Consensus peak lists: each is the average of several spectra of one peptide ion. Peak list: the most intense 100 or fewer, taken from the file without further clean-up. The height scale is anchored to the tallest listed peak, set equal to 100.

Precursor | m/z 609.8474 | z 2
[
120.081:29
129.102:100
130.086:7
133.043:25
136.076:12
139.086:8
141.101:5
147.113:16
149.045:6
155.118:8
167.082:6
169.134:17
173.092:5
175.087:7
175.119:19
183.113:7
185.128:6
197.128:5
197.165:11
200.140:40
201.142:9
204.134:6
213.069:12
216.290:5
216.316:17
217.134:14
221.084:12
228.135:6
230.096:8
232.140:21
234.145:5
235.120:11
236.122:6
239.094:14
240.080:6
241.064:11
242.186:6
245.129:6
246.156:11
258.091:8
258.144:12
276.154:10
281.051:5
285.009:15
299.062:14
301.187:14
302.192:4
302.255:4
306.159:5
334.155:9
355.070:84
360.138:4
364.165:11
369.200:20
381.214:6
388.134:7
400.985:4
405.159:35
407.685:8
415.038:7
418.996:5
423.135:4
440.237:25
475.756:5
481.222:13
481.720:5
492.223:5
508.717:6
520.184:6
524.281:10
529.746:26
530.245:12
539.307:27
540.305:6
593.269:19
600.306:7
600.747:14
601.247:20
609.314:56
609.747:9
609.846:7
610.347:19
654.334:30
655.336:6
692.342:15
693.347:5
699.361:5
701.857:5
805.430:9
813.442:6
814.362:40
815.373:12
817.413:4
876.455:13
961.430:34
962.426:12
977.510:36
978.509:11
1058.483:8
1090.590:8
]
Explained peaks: 147.11 y(1), 364.17 y(3), 492.22 y(4), 593.27 y(5), 692.34 y(6), 805.43 y(7), 876.46 y(8), 977.51 y(9), 1090.59 y(10), 242.19 b(2), 129.10 y(1)-H2O, 130.09 y(1)-NH3, 609.85 prec++, 133.04 imm(C(cam)), 693.35 y(6) isotope, 978.51 y(9) isotope
Candidate sequences:
1) KITAIVTQGC[+57.0215]K (0.90)
Mods: carbamidomethylation on C10
Explained intensity: 21%
Bond coverage: 9 of 10

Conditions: The biological source of the sample is Escherichia coli. The peptide ions were fragmented by HCD.